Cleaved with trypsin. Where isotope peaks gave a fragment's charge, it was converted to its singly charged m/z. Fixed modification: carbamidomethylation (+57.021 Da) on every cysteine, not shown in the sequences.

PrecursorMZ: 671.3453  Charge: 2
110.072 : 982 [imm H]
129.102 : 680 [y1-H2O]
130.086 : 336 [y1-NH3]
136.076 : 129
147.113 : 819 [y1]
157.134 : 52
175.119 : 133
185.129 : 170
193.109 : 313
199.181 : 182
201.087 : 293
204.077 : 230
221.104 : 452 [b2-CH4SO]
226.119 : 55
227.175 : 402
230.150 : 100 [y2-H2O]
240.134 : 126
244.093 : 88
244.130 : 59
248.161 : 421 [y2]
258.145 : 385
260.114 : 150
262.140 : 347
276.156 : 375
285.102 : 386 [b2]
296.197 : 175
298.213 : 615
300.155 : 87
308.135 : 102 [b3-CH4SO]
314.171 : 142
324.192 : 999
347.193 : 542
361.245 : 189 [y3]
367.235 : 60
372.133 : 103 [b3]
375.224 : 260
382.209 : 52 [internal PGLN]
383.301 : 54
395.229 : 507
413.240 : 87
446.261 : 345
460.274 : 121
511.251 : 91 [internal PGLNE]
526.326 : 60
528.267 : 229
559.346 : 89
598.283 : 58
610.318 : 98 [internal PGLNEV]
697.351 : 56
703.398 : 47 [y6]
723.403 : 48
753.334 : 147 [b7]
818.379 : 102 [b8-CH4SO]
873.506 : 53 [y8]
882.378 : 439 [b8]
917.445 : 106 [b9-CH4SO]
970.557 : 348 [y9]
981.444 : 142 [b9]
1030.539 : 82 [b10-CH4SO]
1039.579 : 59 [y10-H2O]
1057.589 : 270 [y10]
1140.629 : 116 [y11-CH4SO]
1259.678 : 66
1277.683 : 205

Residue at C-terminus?
Lysine, written K.

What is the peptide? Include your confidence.
* HM(ox)SPGLNEVLTK, very high

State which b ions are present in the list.
b2, b3, b7, b8 and b9.

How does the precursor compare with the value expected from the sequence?
Referenced to the computed m/z of 671.3452, the error is +0.2 ppm.

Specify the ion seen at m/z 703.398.
Ion: y6. m/z: 703.398. Corresponds to the last 6 residues (NEVLTK), charge 1+.

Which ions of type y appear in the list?
y1, y2, y3, y6, y8, y9 and y10.